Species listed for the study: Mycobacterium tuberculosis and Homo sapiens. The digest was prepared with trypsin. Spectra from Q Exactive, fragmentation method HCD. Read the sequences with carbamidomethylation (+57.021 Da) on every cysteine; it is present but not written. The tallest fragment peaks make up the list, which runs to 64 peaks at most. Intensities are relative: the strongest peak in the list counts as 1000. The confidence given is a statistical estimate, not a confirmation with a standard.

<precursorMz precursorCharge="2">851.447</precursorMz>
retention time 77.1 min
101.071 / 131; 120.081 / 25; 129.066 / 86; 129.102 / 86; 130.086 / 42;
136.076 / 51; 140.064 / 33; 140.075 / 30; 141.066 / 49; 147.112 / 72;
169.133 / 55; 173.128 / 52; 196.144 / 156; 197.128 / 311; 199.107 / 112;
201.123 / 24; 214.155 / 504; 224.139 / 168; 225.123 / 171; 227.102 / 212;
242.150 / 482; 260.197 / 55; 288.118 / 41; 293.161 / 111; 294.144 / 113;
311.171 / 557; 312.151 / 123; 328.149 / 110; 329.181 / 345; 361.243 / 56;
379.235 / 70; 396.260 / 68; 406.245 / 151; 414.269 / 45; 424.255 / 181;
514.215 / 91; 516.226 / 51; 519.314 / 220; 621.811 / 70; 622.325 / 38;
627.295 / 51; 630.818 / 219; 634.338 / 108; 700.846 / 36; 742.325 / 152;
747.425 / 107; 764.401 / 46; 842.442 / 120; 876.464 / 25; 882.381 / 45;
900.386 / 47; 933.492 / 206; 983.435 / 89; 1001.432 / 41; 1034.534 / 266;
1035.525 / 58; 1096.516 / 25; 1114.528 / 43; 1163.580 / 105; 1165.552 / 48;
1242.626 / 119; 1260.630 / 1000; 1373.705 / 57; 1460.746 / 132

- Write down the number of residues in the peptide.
  Peptide length = 16 residues.

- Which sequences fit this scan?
  QLSLPETGELDSATLK (high, 99%)

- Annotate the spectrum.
  101.071	a1
129.102	y1-18
130.086	y1-17
147.112	y1
173.128	int LS-28
199.107	int PE-28
201.123	int LS
214.155	a2
224.139	b2-18
225.123	b2-17
227.102	int PE
242.150	b2
260.197	y2
288.118	int ETG
311.171	b3-18
312.151	b3-17
328.149	int PET
329.181	b3
361.243	y3
414.269	y4-18
424.255	b4-18
514.215	int PETGE
519.314	y5
621.811	y12-18^2
627.295	int PETGEL
630.818	y12^2
634.338	y6
747.425	y7
842.442	p-18^2
876.464	y8
933.492	y9
1034.534	y10
1163.580	y11
1242.626	y12-18
1260.630	y12
1373.705	y13
1460.746	y14

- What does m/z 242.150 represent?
  That's b2 at m/z 242.150, in other words the first 2 residues (QL), charge 1+.

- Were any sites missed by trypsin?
  No missed cleavages.

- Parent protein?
  Matrix metalloproteinase-9 (MMP9, P14780, Homo sapiens), residues 77 to 92.